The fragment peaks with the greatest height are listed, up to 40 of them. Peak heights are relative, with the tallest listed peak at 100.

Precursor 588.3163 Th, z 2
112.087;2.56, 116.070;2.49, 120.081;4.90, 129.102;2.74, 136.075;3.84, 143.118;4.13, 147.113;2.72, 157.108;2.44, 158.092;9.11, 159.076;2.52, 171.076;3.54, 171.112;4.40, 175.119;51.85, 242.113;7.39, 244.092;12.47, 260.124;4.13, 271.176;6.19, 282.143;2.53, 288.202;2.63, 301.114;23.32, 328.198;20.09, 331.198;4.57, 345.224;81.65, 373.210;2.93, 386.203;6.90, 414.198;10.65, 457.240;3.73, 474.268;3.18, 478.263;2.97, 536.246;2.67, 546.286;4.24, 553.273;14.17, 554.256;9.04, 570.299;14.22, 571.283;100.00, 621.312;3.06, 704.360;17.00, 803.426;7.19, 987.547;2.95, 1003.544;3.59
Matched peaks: y1 = 147.113, y3 = 331.198, y4 = 478.263, y6 = 704.360, y7 = 803.426, y9 = 987.547, b3 = 260.124, b4 = 373.210, y1-H2O = 129.102, b2-H2O = 171.076, b3-H2O = 242.113, Imm-F = 120.081
Candidates:
#1 STAIVPEFPSK (90%)
Mods: none | Elemental formula: C54H86N12O17 | Backbone bonds with an ion: 7 of 10 | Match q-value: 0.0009 | Observed mass: 1174.618 Da | Order not fixed by the main ion series: S1-T2, P6-E7, P9-S10

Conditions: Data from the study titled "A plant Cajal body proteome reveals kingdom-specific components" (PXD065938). Biological source: Nicotiana benthamiana. Sample details: material: leaf nuclear fractions and isolated Cajal bodies; extract: fluorescence-activated sorted nuclei and particles, crosslink reversed; method: label-free, Orbitrap Exploris 480, top20 HCD; pooled peak list. Protease: trypsin. Processing: isotope clusters collapsed and converted to charge 1; other peaks left as measured.